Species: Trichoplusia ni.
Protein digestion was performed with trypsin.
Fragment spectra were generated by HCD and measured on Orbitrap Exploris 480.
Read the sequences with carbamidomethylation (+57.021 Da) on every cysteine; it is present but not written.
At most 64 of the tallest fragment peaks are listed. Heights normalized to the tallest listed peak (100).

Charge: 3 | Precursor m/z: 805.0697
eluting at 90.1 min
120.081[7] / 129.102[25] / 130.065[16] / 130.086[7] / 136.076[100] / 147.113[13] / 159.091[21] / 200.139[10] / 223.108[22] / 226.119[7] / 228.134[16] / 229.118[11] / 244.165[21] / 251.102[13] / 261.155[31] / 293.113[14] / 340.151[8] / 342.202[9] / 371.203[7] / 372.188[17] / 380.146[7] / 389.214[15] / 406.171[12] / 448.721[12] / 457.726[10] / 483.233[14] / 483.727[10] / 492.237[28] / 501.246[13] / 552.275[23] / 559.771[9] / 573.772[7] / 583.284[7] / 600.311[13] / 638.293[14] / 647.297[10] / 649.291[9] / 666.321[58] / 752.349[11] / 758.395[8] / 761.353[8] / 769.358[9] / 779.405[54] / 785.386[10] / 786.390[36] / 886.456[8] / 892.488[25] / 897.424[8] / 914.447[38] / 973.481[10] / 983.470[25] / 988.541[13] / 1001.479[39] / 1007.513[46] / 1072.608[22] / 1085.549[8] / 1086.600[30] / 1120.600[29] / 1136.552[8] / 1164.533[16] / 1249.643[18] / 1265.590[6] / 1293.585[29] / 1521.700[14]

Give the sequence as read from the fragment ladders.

Since the precursor at m/z 805.0697 has charge 3+, its neutral mass is 2412.187 Da.

y series, read from the C-terminus, beginning at water plus a proton (19.018):
y1 147.113: +128.095 = K
y2 261.155: +114.042 = N
y3 389.214: +128.059 = Q
y4 552.275: +163.061 = Y
y5 666.321: +114.046 = N
y6 779.405: +113.084 = L/I
y7 892.488: +113.083 = L/I
y8 1007.513: +115.025 = D
y9 1120.600: +113.087 = L/I
y10 1249.643: +129.043 = E
From: last y ion; to: whole peptide (MH+); difference: 1163.55 = an unread stretch

b fragments, read from the N-terminus, starting with one proton (1.007):
b2 228.134: +227.127 = possibly A + R, or L/I + N, or Q + V (order not shown)
b 600.311: +372.177 = possibly W + W
b 786.390: +186.079 = W
b 914.447: +128.057 = Q
b 1001.479: +87.032 = S
b 1164.533: +163.054 = Y
b 1293.585: +129.052 = E
b 1521.700: +228.115 = possibly D + L/I, or E + V (order not shown)

Partial sequence: (227.127 Da)(372.177 Da)WQSYELDLLNYQNK. L is written for L/I.

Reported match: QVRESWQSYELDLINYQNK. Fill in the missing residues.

227.127: QV, 227.127 by calculation
372.177: RES, 372.176 by calculation
Peptide mass: 2412.171 Da (calculated).

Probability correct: 90%
Ions assigned: 129.102 -> y(1)-H2O, 130.086 -> y(1)-NH3, 136.076 -> Y immonium, 147.113 -> y(1), 159.091 -> W immonium, 200.139 -> a(2), 223.108 -> internal SY-CO, 228.134 -> b(2), 229.118 -> internal LD, 251.102 -> internal SY, 261.155 -> y(2), 293.113 -> internal YE, 342.202 -> internal LDL, 371.203 -> y(3)-H2O, 372.188 -> y(3)-NH3, 380.146 -> internal SYE, 389.214 -> y(3), 406.171 -> internal NYQ, 448.721 -> b(7)-H2O++, 457.726 -> b(7)++, 492.237 -> b(8)-H2O++, 501.246 -> b(8)++, 552.275 -> y(4), 573.772 -> b(9)-H2O++, 583.284 -> b(5)-NH3, 600.311 -> b(5), 638.293 -> b(10)-H2O++, 647.297 -> b(10)++, 649.291 -> y(5)-NH3, 666.321 -> y(5), 752.349 -> b(12)-H2O++, 758.395 -> a(6), 761.353 -> b(12)++, 769.358 -> b(6)-NH3, 779.405 -> y(6), 786.390 -> b(6), 886.456 -> a(7), 892.488 -> y(7), 897.424 -> b(7)-NH3, 914.447 -> b(7), 973.481 -> a(8), 983.470 -> b(8)-H2O, 1001.479 -> b(8), 1007.513 -> y(8), 1120.600 -> y(9), 1136.552 -> a(9), 1164.533 -> b(9), 1249.643 -> y(10), 1265.590 -> a(10), 1293.585 -> b(10), 1521.700 -> b(12)